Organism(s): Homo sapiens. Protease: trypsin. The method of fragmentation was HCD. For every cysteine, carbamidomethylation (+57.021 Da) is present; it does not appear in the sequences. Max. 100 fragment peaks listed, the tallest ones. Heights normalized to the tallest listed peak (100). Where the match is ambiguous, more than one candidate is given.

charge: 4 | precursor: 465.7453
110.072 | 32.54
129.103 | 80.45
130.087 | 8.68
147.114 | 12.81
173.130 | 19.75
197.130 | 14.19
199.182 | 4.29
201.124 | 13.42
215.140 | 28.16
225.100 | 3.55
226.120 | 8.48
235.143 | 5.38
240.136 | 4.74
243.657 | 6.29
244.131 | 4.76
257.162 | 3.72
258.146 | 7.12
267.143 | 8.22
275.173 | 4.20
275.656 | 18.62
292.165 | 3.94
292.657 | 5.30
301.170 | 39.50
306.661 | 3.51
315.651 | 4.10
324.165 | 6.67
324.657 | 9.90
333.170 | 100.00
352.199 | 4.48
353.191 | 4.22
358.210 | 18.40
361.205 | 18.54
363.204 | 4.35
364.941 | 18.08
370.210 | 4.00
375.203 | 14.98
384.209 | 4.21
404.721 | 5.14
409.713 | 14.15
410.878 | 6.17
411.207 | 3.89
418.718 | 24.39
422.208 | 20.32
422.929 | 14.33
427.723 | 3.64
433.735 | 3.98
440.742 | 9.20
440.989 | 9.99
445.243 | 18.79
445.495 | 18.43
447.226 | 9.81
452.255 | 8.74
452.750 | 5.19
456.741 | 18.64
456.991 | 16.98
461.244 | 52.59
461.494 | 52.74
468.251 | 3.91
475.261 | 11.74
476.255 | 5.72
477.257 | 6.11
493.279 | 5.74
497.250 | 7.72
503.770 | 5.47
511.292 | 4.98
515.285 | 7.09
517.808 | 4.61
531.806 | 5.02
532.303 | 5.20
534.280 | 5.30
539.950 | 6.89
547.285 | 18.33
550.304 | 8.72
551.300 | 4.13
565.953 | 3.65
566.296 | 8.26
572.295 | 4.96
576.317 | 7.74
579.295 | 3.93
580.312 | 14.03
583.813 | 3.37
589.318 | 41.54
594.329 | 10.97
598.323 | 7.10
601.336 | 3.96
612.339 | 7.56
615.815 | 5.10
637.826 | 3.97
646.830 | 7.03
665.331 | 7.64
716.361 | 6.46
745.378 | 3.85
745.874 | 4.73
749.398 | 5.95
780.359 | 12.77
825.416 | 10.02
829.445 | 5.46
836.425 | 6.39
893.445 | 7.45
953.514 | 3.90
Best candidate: ELKGTTHSLLDDKM[Oxidation]QK
Conf.: secure
Elemental formula: C78H134N22O28S
Precursor error: +3.3 ppm
Protein's organism: Homo sapiens
Precursor neutral mass: 1858.952 Da
Residues the ladder does not order: E1-L2, G4-T6
Fragment assignments: y5^2+ 333.170; y1-18 129.103; parent-17^4+ 461.494; parent-18^4+ 461.244; b11-18^2+ 589.318; y5-64^2+ 301.170; immonium H 110.072; a2 215.140; b8-18^2+ 418.718; y3 422.208; SL-28 internal 173.130; y4^2+ 275.656; y3-64 358.210; y9^2+ 547.285; b7-18^2+ 375.203; SL internal 201.124; y1 147.114; y6 780.359; b9-18^2+ 475.261; y5-17^2+ 324.657; y7^2+ 447.226; y4 550.304; y1-17 130.087; y4-17^2+ 267.143; y13^3+ 497.250; y5 665.331; b6-18 612.339; y7 893.445; y2-17 258.146; b11^2+ 598.323; y9-64^2+ 515.285; b12-18^2+ 646.830; y14^3+ 539.950; y5-18^2+ 324.165; y6-64 716.361; b8-18 836.425; y4-64^2+ 243.657; y10^3+ 410.878; b7-18 749.398; y8^2+ 503.770; y7-64 829.445; b10-18^2+ isotope 532.303; y10^2+ 615.815; b10-18^2+ 531.806; b5-18 511.292; DK internal 244.131; y13^2+ isotope 745.874; b7^2+ 384.209; y2 275.173; y5-64 601.336; y13^2+ 745.378; y2-18 257.162; b8^2+ 427.723; HS internal 225.100; y10-64^2+ 583.813